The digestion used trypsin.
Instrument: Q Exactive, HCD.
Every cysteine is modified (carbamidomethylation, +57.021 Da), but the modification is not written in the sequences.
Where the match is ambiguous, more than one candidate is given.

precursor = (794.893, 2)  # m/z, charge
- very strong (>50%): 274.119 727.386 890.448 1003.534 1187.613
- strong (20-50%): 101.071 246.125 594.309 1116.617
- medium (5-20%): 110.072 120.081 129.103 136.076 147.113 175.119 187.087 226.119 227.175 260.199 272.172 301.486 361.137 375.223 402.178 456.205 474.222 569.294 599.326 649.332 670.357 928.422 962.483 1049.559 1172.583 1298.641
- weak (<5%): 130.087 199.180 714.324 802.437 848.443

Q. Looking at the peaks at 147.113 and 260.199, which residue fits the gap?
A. A residue mass of 113.084, that of leucine or isoleucine (L/I), matches the observed gap of 113.086.

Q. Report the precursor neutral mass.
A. With 1.00728 as the proton mass, (m/z − 1.00728) × 2 = 1587.771 Da.

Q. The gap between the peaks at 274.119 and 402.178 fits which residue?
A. That is a gap of 128.059, so it matches glutamine (Q) (residue mass 128.059).

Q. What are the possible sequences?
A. SWQPQNCTLVDLK
Assignment confidence: 0.99

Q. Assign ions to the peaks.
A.
147.113: y1
260.199: y2
375.223: y3
1187.613: y10
594.309: y10^2
274.119: b2
402.178: b3
129.103: y1-H2O
130.087: y1-NH3
1298.641: y11-NH3
649.332: y11-H2O^2
246.125: a2
714.324: int(PQNCTL)
101.071: Imm-Q